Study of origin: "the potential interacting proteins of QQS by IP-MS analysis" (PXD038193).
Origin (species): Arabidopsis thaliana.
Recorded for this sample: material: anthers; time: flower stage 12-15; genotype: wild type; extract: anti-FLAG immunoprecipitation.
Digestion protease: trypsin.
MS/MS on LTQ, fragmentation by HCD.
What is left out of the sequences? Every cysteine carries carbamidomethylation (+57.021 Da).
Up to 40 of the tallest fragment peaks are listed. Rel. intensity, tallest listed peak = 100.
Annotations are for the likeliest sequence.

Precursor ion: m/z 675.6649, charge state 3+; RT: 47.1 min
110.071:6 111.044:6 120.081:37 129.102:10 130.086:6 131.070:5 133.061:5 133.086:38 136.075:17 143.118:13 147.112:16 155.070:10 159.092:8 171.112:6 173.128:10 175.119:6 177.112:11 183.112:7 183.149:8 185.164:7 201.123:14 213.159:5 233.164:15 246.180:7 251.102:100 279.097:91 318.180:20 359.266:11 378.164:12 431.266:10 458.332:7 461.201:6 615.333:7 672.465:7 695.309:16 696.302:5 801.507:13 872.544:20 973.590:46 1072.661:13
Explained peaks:
120.081  F immonium
695.309  y6+
143.118  a2+
175.119  y1+
171.112  b2+
Interpretation: GINASQFNLGGTGIGSFNDR, possible
Measured neutral mass: 2023.973 Da